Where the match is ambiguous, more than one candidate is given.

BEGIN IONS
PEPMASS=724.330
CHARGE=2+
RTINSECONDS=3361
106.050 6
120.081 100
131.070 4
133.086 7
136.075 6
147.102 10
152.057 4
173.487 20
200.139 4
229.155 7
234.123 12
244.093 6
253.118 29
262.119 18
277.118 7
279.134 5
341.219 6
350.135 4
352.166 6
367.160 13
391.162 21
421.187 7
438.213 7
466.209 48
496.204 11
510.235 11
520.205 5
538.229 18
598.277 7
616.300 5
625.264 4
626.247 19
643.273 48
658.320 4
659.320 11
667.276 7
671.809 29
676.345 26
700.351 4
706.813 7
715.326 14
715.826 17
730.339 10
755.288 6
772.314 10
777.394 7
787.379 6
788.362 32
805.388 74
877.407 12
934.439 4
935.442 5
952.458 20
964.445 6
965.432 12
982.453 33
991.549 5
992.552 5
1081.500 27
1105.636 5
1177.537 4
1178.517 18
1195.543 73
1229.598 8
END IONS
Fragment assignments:
* 106.05 = y1 +S
* 253.12 = y2 +F
* 367.16 = y3 +N
* 496.20 = y4 +E
* 643.27 = y5 +F
* 772.31 = y6 +E
* 982.45 = y8 +PL
* 352.17 = b3 +FGF
* 466.21 = b4 +N
* 676.35 = b6 +PL
* 805.39 = b7 +E
* 952.46 = b8 +F
* 1081.50 = b9 +E
* 1195.54 = b10 +N
* 350.14 = y3-NH3
* 625.26 = y5-H2O
* 626.25 = y5-NH3
* 755.29 = y6-NH3
* 964.45 = y8-H2O
* 965.43 = y8-NH3
* 659.32 = b6-NH3
* 787.38 = b7-H2O
* 788.36 = b7-NH3
* 934.44 = b8-H2O
* 1177.54 = b10-H2O
* 1178.52 = b10-NH3
* 438.21 = a4
* 777.39 = a7
* 715.33 = prec-H2O^2
* 234.12 = int(FN-CO)
* 244.09 = int(EN)
* 262.12 = int(FN)
* 277.12 = int(EF)
* 391.16 = int(FEN)
* 520.21 = int(EFEN)
* 538.23 = int(FENF)
* 616.30 = int(PLEFE)
* 730.34 = int(PLEFEN)
* 120.08 = imm(F)
* 715.83 = prec-H2O^2 13C
* 935.44 = b8-H2O 13C
Top candidate: FGFNPLEFENFS (confident, 99%)
Mods: none
Calculated monoisotopic mass: 1446.6456 Da
Backbone bonds with an ion: 8 of 11
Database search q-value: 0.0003
From protein: Laminin subunit alpha-5 (LAMA5, O15230)
Precursor neutral mass: 1446.645 Da
Stretches of unproven order: F1-F3, P5-L6

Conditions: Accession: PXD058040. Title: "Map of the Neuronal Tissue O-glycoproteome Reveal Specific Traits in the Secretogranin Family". Organism: Homo sapiens. Conditions of this sample: strain: SH-SY5Y; material: conditioned culture medium (secretome); genotype: wild type; medium: serum-free RPMI. Enzyme used for proteolysis: trypsin. Note that the data were acquired on Orbitrap Fusion with HCD fragmentation.